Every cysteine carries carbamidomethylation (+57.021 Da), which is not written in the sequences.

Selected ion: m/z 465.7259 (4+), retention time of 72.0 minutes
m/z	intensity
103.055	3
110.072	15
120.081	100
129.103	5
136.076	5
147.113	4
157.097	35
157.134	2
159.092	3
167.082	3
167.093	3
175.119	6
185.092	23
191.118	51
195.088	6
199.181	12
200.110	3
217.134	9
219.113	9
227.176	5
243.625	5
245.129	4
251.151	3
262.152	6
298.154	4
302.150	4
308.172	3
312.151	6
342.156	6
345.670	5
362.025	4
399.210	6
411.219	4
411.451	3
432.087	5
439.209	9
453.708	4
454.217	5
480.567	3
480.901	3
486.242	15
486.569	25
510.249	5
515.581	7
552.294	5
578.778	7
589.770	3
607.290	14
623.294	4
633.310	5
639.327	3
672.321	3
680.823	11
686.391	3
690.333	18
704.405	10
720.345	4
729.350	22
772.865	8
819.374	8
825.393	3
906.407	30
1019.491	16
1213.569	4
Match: AFPSPFGHLSEGFSHSR, 0.99
Modifications: none
Chemical formula: C85H118N24O24
Monoisotopic mass: 1858.8751 Da
Precursor mass error: -0.3 ppm
Intensity explained: 86%
Bonds covered: 15 of 16
Protein: Sequestosome-1 (SQSTM1, Q13501)
Protein positions: 167-183
Neutral mass: 1858.874 Da
Order not fixed by the main ion series: A1-F2
Fragment matches: imm F = 120.081, a2 = 191.118, internal PS-CO = 157.097, y8 = 906.407, y13+++ = 486.569, internal PS = 185.092, y13++ = 729.350, y6 = 690.333, y9 = 1019.491, y4 = 486.242, imm H = 110.072, y11++ = 607.290, y12++ = 680.823, internal FP-CO = 217.134, b2 = 219.113, internal PFGH = 439.209, y14++ = 772.865, y7 = 819.374, y10++ = 578.778, y14+++ = 515.581, y2 = 262.152, y3 = 399.210, internal FGH = 342.156, y1 = 175.119, internal GH = 195.088, y4++ = 243.625, internal PFGHL = 552.294, y6++ = 345.670, y5 = 633.310, y12+++ = 454.217, y9++ = 510.249, y11 = 1213.569, internal PSPFGH = 623.294, y8++ = 453.708, internal FP = 245.129, internal PFG = 302.150, y13-H2O++ = 720.345, b3-H2O = 298.154, y3++ = 200.110, internal GH-CO = 167.093, internal HL = 251.151, internal PS-H2O = 167.082, internal GHL = 308.172, y6-H2O = 672.321, internal PFGHLS = 639.327

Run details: The sample is from Homo sapiens. Sample details: material: bladder tissue; method: LC-MS/MS, Q Exactive HF. Fragment ions were generated by HCD.